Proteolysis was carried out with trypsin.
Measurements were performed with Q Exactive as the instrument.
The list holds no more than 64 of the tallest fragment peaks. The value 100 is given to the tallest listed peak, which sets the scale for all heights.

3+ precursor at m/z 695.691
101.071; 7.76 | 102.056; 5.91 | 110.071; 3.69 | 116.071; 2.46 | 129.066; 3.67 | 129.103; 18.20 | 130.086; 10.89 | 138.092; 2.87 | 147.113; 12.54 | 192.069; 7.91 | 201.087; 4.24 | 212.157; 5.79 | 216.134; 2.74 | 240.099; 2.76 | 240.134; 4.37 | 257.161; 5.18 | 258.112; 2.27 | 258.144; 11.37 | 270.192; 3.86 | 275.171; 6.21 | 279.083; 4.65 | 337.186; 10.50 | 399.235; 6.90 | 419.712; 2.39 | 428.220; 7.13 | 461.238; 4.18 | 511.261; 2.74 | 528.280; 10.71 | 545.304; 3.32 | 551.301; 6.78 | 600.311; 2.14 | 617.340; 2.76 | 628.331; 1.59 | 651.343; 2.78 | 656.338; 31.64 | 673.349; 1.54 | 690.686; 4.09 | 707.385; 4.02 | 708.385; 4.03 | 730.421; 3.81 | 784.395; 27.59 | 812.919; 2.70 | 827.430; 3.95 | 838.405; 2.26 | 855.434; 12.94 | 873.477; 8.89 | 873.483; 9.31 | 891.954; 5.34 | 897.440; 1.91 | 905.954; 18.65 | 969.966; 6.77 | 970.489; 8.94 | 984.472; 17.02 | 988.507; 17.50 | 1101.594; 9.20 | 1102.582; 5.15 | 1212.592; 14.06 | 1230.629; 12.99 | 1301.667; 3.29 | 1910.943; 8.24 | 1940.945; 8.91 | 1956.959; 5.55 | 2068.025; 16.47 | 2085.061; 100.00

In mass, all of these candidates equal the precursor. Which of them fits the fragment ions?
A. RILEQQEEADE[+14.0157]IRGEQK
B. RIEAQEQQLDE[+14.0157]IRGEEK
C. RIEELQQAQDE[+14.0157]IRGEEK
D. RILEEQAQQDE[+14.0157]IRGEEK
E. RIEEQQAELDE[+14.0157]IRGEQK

The peptide is RIEEQQAELDE[+14.0157]IRGEQK (E). The b and y ion matches total 13 for A, 8 for B, 5 for C, 3 for D and 25 for E.

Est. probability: 90%
Peak labels:
imm. Q: 101.07
imm. E: 102.06
y1-H2O: 129.10
y1-NH3: 130.09
y2^2: 138.09
y1: 147.11
int AE: 201.09
y2-H2O: 257.16
y2-NH3: 258.14
b2: 270.19
y2: 275.17
b3: 399.24
b7-NH3^2: 419.71
b7^2: 428.22
y4: 461.24
b4-NH3: 511.26
b4: 528.28
y9^2: 551.30
y5-NH3: 600.31
y5: 617.34
y11^2: 651.34
b5: 656.34
y6: 730.42
b6: 784.40
b13^2: 812.92
b7-NH3: 838.41
b7: 855.43
y7: 873.48
b15-NH3^2: 897.44
b15^2: 905.95
b16^2: 969.97
y8-H2O: 970.49
b8: 984.47
y8: 988.51
y9: 1101.59
b10: 1212.59
y10: 1230.63
y11: 1301.67
y16-H2O: 1910.94
prec: 2085.06